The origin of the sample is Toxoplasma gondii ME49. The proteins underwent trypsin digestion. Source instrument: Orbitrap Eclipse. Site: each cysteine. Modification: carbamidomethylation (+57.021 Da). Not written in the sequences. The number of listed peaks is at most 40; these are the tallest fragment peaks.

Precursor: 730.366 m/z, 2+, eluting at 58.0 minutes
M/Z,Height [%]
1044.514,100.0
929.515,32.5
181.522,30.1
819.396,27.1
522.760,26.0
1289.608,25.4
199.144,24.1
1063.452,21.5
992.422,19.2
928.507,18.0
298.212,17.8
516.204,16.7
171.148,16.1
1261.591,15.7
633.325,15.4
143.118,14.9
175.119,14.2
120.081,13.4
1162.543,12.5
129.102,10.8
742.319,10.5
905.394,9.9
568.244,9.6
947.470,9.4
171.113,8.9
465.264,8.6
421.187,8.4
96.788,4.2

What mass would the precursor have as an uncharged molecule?
Using (m/z − 1.00728) × 2, the mass is 1458.717 Da.

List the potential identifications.
VVVVASYSSFCNK - very high, 99%

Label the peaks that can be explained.
199.144 b2; 1063.452 y9; 992.422 y8; 298.212 b3; 171.148 a2; 1261.591 y11; 120.081 F immonium; 129.102 y1-H2O; 742.319 y6; 421.187 y3

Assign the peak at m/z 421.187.
m/z 421.187 is assigned as y3, that is, the last 3 residues (CNK), charge 1+.